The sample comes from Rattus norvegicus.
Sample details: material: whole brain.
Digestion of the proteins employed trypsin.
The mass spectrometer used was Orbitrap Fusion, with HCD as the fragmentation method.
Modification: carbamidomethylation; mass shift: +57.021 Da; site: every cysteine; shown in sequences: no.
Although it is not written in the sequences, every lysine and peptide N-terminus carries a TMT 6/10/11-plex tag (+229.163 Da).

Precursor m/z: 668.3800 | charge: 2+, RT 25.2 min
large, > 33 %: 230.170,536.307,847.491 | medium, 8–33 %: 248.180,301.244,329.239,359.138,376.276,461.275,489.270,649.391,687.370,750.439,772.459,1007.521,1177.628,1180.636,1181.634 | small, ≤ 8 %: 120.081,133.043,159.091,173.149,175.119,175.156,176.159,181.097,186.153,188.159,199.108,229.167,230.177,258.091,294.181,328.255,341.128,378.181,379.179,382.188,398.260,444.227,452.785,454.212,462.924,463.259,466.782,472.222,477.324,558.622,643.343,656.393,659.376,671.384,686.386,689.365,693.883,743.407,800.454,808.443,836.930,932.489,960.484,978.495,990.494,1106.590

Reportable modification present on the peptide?
Negative.

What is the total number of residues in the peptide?
The peptide is 7 residues long.

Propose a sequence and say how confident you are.
1. VCPTICK - 99%

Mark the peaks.
376.28: y1 | 536.31: y2 | 649.39: y3 | 750.44: y4 | 847.49: y5 | 1007.52: y6 | 329.24: b1 | 489.27: b2 | 687.37: b4 | 800.45: b5 | 960.48: b6 | 990.49: y6-NH3 | 301.24: a1 | 461.28: a2 | 772.46: a5 | 932.49: a6 | 659.38: prec-H2O^2 | 181.10: int PT-H2O | 199.11: int PT | 258.09: int CP | 341.13: int CPT-H2O | 359.14: int CPT | 472.22: int CPTI | 133.04: C(cam) immonium | 230.17: cleaved tag